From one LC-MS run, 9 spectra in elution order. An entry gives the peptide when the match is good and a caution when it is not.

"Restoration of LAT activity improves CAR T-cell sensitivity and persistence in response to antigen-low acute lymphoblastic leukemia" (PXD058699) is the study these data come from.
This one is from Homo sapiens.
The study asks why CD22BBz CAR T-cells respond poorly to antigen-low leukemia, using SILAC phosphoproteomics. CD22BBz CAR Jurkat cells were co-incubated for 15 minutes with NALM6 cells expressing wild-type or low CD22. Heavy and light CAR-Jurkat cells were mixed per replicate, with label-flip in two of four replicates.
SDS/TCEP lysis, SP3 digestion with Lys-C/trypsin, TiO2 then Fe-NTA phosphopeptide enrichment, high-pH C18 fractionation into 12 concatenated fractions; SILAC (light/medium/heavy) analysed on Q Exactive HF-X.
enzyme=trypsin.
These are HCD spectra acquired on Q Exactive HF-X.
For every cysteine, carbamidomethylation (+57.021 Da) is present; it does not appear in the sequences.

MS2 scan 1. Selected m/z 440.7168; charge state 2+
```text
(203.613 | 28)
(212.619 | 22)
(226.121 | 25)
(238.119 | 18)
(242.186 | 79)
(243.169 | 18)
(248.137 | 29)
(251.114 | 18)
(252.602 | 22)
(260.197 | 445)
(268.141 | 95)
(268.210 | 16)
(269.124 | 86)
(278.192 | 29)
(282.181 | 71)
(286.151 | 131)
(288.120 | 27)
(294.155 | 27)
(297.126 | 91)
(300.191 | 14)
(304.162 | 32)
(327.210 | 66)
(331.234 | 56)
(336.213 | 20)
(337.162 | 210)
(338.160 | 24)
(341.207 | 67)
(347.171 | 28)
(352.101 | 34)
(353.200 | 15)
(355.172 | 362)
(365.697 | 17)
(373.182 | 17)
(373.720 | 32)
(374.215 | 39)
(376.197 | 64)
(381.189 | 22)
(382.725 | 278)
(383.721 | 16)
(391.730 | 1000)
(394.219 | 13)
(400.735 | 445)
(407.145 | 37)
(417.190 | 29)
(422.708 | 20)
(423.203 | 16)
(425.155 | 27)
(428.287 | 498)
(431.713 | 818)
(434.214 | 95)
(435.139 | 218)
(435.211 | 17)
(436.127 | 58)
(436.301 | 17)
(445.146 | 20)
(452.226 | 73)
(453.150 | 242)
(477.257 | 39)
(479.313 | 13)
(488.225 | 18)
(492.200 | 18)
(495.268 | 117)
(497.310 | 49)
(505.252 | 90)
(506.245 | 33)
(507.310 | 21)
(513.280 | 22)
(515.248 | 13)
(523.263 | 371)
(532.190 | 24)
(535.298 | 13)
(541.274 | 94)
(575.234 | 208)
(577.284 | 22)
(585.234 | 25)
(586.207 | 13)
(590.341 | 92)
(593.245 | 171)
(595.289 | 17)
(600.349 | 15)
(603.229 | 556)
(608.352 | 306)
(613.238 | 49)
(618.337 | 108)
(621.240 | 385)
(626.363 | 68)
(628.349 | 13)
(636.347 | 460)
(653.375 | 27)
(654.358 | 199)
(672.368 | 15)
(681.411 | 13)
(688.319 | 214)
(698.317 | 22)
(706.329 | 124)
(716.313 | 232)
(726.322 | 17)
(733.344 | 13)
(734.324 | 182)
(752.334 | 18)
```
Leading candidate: ERS[Phospho]PALK (90%)
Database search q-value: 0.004 | Precursor neutral mass: 879.419 Da
Annotated peaks:
260.197 y2+
331.234 y3+
428.287 y4+
595.289 y5+
376.197 y6++
286.151 b2+
453.150 b3+
621.240 b5+
734.324 b6+
242.186 y2-H2O+
243.169 y2-NH3+
497.310 y5-H3PO4+
327.210 y6-H3PO4++
268.141 b2-H2O+
269.124 b2-NH3+
355.172 b3-H3PO4+
435.139 b3-H2O+
436.127 b3-NH3+
452.226 b4-H3PO4+
532.190 b4-H2O+
523.263 b5-H3PO4+
603.229 b5-H2O+
636.347 b6-H3PO4+
716.313 b6-H2O+
425.155 a3+
593.245 a5+
706.329 a6+
391.730 prec-H3PO4++
431.713 prec-H2O++
282.181 int PAL
492.200 int RS[Phospho]PA

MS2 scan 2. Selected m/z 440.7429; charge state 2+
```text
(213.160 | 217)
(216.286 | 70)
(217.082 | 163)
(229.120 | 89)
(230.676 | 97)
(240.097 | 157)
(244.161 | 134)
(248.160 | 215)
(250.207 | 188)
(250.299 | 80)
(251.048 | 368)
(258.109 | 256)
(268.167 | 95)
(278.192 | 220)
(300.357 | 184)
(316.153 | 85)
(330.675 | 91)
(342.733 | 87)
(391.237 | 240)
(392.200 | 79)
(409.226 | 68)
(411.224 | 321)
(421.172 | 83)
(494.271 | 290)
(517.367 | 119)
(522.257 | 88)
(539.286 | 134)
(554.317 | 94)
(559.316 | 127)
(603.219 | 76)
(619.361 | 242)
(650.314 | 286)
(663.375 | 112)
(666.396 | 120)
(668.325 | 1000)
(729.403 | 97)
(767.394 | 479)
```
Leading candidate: LVEQYTK (95%)
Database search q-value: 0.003 | Precursor neutral mass: 879.471 Da
Annotated peaks:
248.160 y2+
411.224 y3+
539.286 y4+
668.325 y5+
767.394 y6+
213.160 b2+
522.257 y4-NH3+
650.314 y5-H2O+
421.172 int EQY

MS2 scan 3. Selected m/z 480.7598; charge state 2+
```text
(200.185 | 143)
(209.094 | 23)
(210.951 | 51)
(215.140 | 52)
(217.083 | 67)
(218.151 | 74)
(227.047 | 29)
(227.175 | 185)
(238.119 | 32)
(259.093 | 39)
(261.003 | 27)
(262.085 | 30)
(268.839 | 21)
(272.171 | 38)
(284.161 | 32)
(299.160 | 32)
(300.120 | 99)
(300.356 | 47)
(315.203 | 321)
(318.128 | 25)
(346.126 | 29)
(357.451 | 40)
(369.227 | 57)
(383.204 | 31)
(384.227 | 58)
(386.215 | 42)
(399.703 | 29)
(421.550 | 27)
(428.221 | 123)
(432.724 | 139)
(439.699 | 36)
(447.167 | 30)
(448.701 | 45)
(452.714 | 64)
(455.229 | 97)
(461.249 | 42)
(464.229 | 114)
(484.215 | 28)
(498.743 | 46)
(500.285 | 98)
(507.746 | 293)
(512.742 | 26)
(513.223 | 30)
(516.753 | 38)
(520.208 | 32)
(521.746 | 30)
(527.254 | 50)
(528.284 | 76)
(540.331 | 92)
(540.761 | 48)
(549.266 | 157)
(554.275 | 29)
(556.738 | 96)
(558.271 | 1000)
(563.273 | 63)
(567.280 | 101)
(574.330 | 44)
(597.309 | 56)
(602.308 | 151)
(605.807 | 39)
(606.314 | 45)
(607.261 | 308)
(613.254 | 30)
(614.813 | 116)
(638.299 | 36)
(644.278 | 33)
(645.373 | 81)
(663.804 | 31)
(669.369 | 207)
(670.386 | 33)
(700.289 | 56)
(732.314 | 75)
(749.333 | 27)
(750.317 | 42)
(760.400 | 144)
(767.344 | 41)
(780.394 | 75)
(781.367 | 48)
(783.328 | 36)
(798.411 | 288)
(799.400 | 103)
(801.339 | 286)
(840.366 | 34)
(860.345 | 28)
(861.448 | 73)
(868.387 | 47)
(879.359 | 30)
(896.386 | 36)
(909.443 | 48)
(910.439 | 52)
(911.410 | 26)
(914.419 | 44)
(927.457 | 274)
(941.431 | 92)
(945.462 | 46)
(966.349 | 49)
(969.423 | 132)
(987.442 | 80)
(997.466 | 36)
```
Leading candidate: VTDALNATR (90%)
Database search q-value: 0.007 | Precursor neutral mass: 959.505 Da
Annotated peaks:
461.249 y4+
574.330 y5+
645.373 y6+
760.400 y7+
861.448 y8+

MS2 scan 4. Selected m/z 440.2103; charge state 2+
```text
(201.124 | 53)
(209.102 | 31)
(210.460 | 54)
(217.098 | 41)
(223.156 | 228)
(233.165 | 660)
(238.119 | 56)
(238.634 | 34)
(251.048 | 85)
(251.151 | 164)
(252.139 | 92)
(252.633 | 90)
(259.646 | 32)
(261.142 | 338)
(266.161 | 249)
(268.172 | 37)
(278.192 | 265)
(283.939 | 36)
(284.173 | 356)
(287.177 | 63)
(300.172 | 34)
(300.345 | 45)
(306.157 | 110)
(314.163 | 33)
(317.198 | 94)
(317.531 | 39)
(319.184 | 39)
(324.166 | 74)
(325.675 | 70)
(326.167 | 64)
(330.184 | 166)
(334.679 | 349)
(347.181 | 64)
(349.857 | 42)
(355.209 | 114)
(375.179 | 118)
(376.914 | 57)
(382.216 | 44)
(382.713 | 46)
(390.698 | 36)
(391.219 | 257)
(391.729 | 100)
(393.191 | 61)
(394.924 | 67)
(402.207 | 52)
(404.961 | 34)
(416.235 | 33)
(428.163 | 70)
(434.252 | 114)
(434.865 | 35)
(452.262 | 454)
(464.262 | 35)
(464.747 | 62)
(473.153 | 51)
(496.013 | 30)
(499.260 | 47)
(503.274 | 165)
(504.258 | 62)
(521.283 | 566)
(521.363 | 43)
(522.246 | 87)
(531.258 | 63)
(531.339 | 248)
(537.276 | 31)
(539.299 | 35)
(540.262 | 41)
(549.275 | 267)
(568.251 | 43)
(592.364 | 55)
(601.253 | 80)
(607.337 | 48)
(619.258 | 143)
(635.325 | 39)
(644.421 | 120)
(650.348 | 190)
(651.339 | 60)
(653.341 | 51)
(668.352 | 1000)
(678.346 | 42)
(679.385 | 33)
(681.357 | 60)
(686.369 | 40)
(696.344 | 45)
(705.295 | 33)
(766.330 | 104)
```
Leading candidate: LFS[Phospho]PAHK (98%)
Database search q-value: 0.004 | Precursor neutral mass: 878.406 Da
Annotated peaks:
284.173 y2+
355.209 y3+
452.262 y4+
619.258 y5+
766.330 y6+
428.163 b3+
266.161 y2-H2O+
434.252 y4-H2O+
521.283 y5-H3PO4+
601.253 y5-H2O+
261.142 y5-H3PO4++
668.352 y6-H3PO4+
334.679 y6-H3PO4++
330.184 b3-H3PO4+
635.325 b6-H3PO4+
233.165 a2+
391.219 prec-H3PO4++
209.102 int AH
306.157 int PAH
473.153 int S[Phospho]PAH

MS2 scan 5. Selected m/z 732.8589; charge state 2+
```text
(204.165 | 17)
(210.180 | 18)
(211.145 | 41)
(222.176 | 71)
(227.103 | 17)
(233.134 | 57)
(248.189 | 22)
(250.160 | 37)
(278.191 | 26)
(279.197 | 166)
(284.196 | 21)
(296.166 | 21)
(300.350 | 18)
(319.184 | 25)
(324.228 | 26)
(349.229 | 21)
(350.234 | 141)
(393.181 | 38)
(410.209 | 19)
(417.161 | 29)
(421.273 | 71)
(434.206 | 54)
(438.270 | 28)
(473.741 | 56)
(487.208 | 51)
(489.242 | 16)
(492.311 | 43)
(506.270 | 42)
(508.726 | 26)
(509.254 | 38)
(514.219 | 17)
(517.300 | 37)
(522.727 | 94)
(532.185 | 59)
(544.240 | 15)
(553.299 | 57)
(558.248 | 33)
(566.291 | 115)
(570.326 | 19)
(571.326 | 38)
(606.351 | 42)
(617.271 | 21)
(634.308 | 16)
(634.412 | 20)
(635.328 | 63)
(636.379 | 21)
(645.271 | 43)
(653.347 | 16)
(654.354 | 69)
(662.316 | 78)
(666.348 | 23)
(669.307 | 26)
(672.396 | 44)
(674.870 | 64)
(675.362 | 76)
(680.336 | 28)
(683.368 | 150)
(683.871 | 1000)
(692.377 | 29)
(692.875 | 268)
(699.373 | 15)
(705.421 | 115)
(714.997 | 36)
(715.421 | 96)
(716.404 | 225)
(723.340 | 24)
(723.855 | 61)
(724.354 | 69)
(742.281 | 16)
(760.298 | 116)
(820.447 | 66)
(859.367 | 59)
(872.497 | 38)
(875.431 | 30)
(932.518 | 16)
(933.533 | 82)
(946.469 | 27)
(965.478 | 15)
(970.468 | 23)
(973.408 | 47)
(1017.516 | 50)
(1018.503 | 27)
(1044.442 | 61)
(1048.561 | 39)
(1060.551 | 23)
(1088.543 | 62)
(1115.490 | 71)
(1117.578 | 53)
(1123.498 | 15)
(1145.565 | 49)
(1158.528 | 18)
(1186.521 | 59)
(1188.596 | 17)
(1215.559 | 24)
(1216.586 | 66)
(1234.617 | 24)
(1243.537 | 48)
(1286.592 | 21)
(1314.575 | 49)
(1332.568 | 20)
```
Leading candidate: no confident match
Precursor neutral mass: 1463.703 Da

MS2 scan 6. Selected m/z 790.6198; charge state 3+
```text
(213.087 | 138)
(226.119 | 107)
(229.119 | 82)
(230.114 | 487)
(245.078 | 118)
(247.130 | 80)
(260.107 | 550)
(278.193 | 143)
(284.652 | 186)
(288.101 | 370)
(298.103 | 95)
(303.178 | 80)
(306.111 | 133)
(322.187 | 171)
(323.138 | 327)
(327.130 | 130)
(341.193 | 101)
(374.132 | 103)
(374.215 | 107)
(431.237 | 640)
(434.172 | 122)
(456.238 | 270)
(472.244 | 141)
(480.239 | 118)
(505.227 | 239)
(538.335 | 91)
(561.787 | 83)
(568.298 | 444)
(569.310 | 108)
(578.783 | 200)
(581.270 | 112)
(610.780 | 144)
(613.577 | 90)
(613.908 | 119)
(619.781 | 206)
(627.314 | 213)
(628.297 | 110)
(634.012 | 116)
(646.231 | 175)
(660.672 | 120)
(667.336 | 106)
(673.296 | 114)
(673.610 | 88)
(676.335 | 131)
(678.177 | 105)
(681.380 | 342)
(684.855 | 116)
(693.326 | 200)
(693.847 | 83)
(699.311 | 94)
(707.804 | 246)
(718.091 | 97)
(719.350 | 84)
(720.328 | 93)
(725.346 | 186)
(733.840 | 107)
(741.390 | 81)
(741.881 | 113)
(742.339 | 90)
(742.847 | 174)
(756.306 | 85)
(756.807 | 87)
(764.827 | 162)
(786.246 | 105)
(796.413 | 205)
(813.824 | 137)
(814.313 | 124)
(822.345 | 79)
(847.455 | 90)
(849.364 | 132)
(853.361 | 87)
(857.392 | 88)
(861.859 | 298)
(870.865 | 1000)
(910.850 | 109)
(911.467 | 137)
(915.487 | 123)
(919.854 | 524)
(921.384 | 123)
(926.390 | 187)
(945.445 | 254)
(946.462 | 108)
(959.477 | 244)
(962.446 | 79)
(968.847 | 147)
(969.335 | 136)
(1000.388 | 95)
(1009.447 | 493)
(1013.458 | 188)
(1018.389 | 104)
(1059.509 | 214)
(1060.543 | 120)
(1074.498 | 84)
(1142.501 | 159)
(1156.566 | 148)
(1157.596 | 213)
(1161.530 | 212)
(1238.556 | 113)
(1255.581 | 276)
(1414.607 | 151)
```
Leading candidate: SSMQPDNS[Phospho]S[Phospho]DSDYDLHGAQR (99%)
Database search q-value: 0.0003 | Precursor neutral mass: 2368.838 Da
Annotated peaks:
303.178 y2+
374.215 y3+
431.237 y4+
568.298 y5+
284.652 y5++
681.380 y6+
341.193 y6++
796.413 y7+
959.477 y8+
480.239 y8++
1074.498 y9+
1161.530 y10+
581.270 y10++
968.847 y16++
306.111 b3+
434.172 b4+
673.296 y12-H3PO4++
919.854 y16-H3PO4++
288.101 b3-H2O+
327.130 int PDN

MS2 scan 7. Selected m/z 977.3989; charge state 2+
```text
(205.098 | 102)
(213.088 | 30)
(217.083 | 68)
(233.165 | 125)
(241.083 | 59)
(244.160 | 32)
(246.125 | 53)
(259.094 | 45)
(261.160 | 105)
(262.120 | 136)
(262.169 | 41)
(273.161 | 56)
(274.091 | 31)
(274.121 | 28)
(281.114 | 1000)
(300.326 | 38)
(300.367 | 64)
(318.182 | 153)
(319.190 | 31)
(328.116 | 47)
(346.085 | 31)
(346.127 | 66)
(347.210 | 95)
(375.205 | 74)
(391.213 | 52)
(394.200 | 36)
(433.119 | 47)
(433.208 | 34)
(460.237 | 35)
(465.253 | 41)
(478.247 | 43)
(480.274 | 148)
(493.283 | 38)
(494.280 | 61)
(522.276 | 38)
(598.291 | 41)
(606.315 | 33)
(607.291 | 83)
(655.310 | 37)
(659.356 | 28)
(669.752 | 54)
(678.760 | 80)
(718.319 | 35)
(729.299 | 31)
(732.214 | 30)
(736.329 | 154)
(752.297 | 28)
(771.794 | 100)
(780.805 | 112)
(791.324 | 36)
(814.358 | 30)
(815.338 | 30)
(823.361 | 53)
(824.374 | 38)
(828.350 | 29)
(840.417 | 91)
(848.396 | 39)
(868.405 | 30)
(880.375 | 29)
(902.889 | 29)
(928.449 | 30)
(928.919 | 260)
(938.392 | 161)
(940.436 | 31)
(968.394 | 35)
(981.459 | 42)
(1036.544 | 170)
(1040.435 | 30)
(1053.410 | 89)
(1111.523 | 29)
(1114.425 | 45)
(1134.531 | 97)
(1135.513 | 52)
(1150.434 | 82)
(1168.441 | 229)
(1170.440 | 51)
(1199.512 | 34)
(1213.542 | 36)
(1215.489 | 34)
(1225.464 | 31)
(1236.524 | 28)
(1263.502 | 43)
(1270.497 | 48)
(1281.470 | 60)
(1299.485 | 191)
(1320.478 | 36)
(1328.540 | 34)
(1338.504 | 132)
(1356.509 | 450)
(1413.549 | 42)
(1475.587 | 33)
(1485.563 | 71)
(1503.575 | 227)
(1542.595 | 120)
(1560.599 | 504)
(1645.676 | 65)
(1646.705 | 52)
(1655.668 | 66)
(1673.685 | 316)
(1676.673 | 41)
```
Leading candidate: not identified
Precursor neutral mass: 1952.783 Da

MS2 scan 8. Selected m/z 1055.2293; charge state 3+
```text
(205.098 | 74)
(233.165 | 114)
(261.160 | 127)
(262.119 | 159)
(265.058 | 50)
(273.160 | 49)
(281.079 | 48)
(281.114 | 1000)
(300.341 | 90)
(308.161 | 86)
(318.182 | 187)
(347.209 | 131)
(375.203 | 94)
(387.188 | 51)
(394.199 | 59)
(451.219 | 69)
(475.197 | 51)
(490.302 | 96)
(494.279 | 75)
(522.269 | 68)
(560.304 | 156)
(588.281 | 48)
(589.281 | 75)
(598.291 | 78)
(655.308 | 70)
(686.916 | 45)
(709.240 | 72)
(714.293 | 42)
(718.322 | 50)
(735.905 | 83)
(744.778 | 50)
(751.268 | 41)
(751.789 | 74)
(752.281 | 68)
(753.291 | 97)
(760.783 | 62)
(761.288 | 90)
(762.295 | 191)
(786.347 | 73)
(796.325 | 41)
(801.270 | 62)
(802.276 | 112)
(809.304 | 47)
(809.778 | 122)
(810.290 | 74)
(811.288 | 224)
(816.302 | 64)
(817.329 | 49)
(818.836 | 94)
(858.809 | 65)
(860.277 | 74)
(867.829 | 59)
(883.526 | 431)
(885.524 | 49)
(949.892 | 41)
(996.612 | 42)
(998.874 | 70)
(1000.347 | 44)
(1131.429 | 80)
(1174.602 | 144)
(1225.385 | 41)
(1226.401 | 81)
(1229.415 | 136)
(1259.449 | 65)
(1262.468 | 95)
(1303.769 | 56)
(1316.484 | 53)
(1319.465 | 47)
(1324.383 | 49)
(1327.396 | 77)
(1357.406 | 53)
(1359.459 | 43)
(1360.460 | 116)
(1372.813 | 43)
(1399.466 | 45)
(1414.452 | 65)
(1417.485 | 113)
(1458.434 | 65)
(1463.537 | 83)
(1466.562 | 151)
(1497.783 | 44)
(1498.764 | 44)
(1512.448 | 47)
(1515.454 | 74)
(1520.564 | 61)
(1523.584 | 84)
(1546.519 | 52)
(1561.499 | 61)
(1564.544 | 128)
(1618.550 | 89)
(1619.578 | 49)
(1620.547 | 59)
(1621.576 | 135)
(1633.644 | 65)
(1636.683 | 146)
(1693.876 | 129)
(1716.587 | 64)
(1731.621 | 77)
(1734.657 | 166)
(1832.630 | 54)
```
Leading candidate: YPDLSLVKEEPPEPVPS[Phospho]PIIPILPSTAGK (60%)
Precursor neutral mass: 3162.666 Da
Annotated peaks:
560.304 y6+
883.526 y9+
996.612 y10+
735.905 y14++
1174.602 b10+
1693.876 b15+
1372.813 y14-H3PO4+
686.916 y14-H3PO4++

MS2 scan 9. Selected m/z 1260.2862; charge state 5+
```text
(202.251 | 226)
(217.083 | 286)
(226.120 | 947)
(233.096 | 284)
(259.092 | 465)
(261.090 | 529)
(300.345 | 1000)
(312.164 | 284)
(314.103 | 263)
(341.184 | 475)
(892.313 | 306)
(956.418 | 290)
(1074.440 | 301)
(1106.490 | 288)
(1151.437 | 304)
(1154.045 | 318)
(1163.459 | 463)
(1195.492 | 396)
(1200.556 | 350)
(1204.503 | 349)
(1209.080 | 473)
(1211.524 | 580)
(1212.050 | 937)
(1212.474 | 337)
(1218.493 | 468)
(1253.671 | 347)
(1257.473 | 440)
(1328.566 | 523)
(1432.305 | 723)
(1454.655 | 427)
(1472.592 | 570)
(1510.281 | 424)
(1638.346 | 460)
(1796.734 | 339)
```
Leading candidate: no reliable match
Precursor neutral mass: 6296.395 Da